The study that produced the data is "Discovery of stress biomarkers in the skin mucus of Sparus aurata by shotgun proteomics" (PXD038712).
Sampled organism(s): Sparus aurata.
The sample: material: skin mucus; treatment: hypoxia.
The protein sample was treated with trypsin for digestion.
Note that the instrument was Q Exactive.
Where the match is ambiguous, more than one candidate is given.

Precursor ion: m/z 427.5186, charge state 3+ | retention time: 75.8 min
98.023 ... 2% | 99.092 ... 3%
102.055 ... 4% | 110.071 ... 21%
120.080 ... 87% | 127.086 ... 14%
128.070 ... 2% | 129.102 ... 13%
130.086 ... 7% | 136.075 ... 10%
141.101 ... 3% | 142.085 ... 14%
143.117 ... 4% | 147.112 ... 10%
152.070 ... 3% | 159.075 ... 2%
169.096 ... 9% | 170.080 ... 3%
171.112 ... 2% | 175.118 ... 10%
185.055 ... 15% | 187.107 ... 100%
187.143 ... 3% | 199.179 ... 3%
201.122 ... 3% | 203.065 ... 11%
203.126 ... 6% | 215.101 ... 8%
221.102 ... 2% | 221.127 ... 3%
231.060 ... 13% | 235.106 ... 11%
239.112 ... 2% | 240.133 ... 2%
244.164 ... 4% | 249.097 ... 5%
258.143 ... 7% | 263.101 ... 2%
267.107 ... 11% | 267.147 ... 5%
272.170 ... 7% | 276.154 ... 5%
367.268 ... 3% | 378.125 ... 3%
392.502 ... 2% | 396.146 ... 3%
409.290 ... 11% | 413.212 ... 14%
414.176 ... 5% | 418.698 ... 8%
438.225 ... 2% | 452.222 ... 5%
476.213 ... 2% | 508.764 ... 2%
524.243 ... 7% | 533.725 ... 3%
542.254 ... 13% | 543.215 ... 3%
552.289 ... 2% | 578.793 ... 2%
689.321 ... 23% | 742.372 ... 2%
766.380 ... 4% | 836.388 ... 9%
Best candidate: DVDDFFEHEK [high]
PTMs: none
Precursor error: -1.3 ppm
Backbone bonds with an ion: 8 of 9
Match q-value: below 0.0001
Precursor neutral mass: 1279.534 Da
Order not shown by the fragments: D1-V2
Assignments: 102.055 [E immonium]; 110.071 [H immonium]; 120.080 [F immonium]; 129.102 [y1-H2O]; 130.086 [y1-NH3]; 147.112 [y1]; 187.107 [a2]; 203.065 [int DD-CO]; 215.101 [b2]; 231.060 [int DD]; 235.106 [int DF-CO]; 239.112 [int EH-CO]; 249.097 [int EH-H2O]; 258.143 [y2-H2O]; 263.101 [int DF]; 267.107 [int EH]; 276.154 [y2]; 378.125 [int DDF]; 396.146 [int EHE]; 413.212 [y3]; 414.176 [int FEH]; 418.698 [y6(2+)]; 476.213 [y7(2+)]; 524.243 [y4-H2O]; 533.725 [y8(2+)]; 542.254 [y4]; 543.215 [int FEHE]; 689.321 [y5]; 836.388 [y6]